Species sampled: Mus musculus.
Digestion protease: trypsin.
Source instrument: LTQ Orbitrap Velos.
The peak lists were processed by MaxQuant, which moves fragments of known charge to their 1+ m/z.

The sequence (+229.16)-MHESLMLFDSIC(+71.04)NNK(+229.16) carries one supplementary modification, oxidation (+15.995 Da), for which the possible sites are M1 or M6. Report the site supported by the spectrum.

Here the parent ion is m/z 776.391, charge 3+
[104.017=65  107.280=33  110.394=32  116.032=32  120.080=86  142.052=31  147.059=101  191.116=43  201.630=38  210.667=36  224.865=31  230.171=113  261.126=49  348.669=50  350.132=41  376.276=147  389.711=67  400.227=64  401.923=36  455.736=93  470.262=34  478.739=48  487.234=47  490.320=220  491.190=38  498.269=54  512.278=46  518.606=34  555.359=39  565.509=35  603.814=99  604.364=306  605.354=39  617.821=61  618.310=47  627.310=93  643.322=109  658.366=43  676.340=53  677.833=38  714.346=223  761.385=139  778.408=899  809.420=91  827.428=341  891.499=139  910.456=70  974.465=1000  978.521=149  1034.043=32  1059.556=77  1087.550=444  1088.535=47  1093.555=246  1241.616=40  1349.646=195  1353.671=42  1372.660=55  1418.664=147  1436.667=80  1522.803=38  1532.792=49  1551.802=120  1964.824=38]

The modification resides on M6; written in full, (+229.16)-MHESLM(+15.99)LFDSIC(+71.04)NNK(+229.16). b3 at 627.310, b4 at 714.346 and b5 at 827.428 will fit M6 but will not fit M1.

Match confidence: 0.99
Ion assignments: {"y1": 376.276, "y2": 490.320, "y3": 604.364, "y4": 778.408, "y4^2+": 389.711, "y5": 891.499, "y6": 978.521, "y7": 1093.555, "b2": 498.269, "b3": 627.310, "b4": 714.346, "b5": 827.428, "b6": 974.465, "b7": 1087.550, "b8^2+": 617.821, "b9": 1349.646, "b10": 1436.667, "y4-NH3": 761.385, "b4-H2O^2+": 348.669, "b5-H2O": 809.420, "b6-H2O^2+": 478.739, "b10-H2O": 1418.664, "a7": 1059.556, "internal-LM(+15.99)": 261.126, "imm(F)": 120.080, "tag ion": 230.171}